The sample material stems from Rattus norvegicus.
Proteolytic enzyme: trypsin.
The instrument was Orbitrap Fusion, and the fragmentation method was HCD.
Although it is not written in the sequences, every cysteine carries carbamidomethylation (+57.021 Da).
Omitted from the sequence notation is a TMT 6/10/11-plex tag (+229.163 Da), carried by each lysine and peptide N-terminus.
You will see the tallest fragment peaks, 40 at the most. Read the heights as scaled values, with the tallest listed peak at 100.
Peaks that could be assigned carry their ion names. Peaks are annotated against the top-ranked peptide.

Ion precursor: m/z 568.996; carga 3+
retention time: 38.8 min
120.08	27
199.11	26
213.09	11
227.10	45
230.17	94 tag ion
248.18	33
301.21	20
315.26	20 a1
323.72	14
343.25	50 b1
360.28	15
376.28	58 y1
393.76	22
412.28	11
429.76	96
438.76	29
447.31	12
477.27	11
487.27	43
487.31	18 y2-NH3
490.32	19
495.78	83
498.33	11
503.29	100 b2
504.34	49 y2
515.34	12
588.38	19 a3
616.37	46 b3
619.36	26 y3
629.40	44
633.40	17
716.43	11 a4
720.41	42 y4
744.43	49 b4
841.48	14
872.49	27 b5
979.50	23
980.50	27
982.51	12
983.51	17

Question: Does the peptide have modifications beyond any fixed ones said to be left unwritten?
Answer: No, none to report.

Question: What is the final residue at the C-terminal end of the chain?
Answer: Lysine, symbol K.

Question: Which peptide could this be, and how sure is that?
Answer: LCLQQITDQK, 0.99

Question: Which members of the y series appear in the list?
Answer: y1, y2, y3 and y4.

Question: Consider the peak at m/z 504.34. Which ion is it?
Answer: Identity of m/z 504.34: y2 - the last 2 residues (QK), charge 1+.

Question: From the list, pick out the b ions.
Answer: b1, b2, b3, b4 and b5.

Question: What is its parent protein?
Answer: Leucine-rich repeat-containing protein 49 (Lrrc49, F7FG58), residues 743 to 752.